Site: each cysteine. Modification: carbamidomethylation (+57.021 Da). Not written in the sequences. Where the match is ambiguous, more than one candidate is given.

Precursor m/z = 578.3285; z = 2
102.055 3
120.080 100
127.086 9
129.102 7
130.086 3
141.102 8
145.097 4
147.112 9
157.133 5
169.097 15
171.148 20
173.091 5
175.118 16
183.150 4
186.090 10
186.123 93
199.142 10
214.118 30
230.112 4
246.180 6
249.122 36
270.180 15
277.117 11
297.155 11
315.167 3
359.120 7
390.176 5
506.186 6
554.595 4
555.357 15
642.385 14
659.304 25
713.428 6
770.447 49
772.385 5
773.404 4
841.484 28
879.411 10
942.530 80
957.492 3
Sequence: NVTAGASPIGLR, confident, 99%
PTMs: none; Theoretical neutral mass: 1154.6408 Da; Intensity explained: 51%; Bonds covered: 7 of 11; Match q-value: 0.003
Annotated peaks:
m/z 175.118: y1
m/z 555.357: y5
m/z 642.385: y6
m/z 713.428: y7
m/z 770.447: y8
m/z 841.484: y9
m/z 942.530: y10
m/z 214.118: b2
m/z 315.167: b3
m/z 297.155: b3-H2O
m/z 186.123: a2
m/z 145.097: internal-TA-CO
m/z 173.091: internal-TA
m/z 230.112: internal-TAG

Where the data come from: The digesting enzyme was trypsin. Spectra from Q Exactive. Multiply charged fragments may be listed at their singly charged m/z, since the data were charge-deconvoluted.